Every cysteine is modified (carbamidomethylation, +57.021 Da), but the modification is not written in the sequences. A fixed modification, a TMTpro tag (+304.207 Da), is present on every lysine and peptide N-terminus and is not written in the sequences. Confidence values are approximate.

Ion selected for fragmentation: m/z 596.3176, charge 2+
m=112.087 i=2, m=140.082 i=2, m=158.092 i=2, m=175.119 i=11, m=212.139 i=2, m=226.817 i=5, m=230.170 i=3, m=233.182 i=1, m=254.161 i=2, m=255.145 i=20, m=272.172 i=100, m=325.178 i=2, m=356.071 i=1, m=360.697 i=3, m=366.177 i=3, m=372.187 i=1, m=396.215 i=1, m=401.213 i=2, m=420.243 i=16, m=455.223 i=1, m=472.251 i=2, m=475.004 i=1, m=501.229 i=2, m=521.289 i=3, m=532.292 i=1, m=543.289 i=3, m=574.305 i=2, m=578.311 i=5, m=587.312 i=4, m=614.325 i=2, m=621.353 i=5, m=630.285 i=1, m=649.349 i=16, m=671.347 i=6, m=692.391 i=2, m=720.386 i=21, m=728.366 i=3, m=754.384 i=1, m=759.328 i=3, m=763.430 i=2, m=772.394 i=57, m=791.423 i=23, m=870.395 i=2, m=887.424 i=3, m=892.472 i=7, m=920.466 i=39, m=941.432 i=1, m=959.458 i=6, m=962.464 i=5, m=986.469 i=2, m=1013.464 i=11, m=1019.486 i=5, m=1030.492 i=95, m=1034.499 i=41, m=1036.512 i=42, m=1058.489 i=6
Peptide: DTGAAAEPR (prob. 0.99)
Modifications: only the fixed ones; Molecular formula: C43[13C]7H83N13[15N]2O18; Error: -0.8 ppm; Intensity explained: 58%; Cleavages seen: 8 of 8; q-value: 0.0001; Measured neutral mass: 1190.621 Da
Ions assigned:
m=112.087 i=2 Imm-R-NH3, m=140.082 i=2 ?, m=158.092 i=2 y1-NH3, m=175.119 i=11 y1, m=212.139 i=2 ?, m=226.817 i=5 ?, m=230.170 i=3 ?, m=233.182 i=1 ?, m=254.161 i=2 y2-H2O, m=255.145 i=20 y2-NH3, m=272.172 i=100 y2, m=325.178 i=2 ?, m=356.071 i=1 ?, m=360.697 i=3 ?, m=366.177 i=3 ?, m=372.187 i=1 ?, m=396.215 i=1 ?, m=401.213 i=2 y3, m=420.243 i=16 b1, m=455.223 i=1 y4-NH3, m=472.251 i=2 y4, m=475.004 i=1 ?, m=501.229 i=2 ?, m=521.289 i=3 b2, m=532.292 i=1 ?, m=543.289 i=3 y5, m=574.305 i=2 ?, m=578.311 i=5 b3, m=587.312 i=4 parent-H2O++, m=614.325 i=2 y6, m=621.353 i=5 a4, m=630.285 i=1 ?, m=649.349 i=16 b4, m=671.347 i=6 y7, m=692.391 i=2 a5, m=720.386 i=21 b5, m=728.366 i=3 ?, m=754.384 i=1 y8-H2O, m=759.328 i=3 ?, m=763.430 i=2 a6, m=772.394 i=57 y8, m=791.423 i=23 b6, m=870.395 i=2 ?, m=887.424 i=3 ?, m=892.472 i=7 a7, m=920.466 i=39 b7, m=941.432 i=1 ?, m=959.458 i=6 ?, m=962.464 i=5 ?, m=986.469 i=2 ?, m=1013.464 i=11 ?, m=1019.486 i=5 ?, m=1030.492 i=95 ?, m=1034.499 i=41 ?, m=1036.512 i=42 ?, m=1058.489 i=6 ?

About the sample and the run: Digestion enzyme: trypsin. Spectra from Orbitrap Fusion Lumos.